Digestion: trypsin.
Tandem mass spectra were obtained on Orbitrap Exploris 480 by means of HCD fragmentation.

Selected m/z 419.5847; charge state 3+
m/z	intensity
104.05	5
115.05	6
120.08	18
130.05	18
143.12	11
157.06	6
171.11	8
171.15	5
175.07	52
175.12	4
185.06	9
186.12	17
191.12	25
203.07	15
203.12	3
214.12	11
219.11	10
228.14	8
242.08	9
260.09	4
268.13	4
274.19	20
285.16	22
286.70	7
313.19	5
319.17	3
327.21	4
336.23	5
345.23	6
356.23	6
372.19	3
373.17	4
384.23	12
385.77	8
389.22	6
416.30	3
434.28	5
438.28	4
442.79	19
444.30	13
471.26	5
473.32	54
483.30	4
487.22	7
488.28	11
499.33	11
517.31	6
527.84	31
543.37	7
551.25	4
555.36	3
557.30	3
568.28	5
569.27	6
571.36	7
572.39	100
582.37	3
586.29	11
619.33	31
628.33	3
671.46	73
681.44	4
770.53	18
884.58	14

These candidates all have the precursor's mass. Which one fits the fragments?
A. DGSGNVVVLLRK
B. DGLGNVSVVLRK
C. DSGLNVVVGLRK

C fits best.

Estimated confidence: 99%
Assignments: y3 = 416.30, y4 = 473.32, y5 = 572.39, y5 2+ = 286.70, y6 = 671.46, y6 2+ = 336.23, y7 = 770.53, y7 2+ = 385.77, y8 = 884.58, y8 2+ = 442.79, y9 2+ = 499.33, y10 2+ = 527.84, y11 2+ = 571.36, b2 = 203.07, b3 = 260.09, b4 = 373.17, b5 = 487.22, b6 = 586.29, y5-NH3 = 555.36, y8-NH3 2+ = 434.28, b2-H2O = 185.06, b3-H2O = 242.08, b6-H2O = 568.28, b6-NH3 = 569.27, a2 = 175.07, GL-CO internal = 143.12, GL internal = 171.11, NV-CO internal = 186.12, NV internal = 214.12, LN internal = 228.14, GLN internal = 285.16, NVV internal = 313.19, SGLN internal = 372.19, GLNV internal = 384.23